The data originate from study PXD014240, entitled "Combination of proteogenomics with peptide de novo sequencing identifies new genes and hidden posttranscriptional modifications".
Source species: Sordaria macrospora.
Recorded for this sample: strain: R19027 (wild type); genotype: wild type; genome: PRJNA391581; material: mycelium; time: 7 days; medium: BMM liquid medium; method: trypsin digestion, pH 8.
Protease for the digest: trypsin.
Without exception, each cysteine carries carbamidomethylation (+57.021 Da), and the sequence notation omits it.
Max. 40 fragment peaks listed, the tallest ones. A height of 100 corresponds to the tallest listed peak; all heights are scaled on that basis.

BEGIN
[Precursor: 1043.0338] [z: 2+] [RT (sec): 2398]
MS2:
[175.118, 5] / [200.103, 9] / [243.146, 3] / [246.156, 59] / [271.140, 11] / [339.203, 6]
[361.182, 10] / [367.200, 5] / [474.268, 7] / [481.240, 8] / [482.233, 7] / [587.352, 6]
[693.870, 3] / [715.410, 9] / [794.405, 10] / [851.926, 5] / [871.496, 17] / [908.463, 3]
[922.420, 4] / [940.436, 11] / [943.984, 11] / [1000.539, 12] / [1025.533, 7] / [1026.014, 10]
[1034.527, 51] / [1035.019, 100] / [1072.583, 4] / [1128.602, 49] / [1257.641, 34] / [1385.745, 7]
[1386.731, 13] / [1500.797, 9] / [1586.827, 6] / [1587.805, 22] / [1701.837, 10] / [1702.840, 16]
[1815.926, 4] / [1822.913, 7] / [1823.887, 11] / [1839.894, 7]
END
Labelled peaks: 175.12 = y1 +R; 246.16 = y2 +A; 361.18 = y3 +D; 474.27 = y4 +L; 587.35 = y5 +I; 715.41 = y6 +Q; 871.50 = y8 +GV; 1000.54 = y9 +E; 1128.60 = y11 +GA; 1257.64 = y12 +E; 1385.75 = y13 +K; 1586.83 = y15 +SN; 1701.84 = y16 +D; 200.10 = b2 +QA; 271.14 = b3 +A; 1839.89 = b18; 367.20 = b4-NH3; 481.24 = b5-H2O; 940.44 = b9-NH3; 243.15 = a3; 1034.53 = parent-NH3^2; 1702.84 = y16+i
Best candidate: QAAIDSNKEGAEGVQILDAR
Confidence: high, 99%
Elemental formula: C86H145N27O33
Share of listed intensity explained: 60%
Observed mass: 2084.053 Da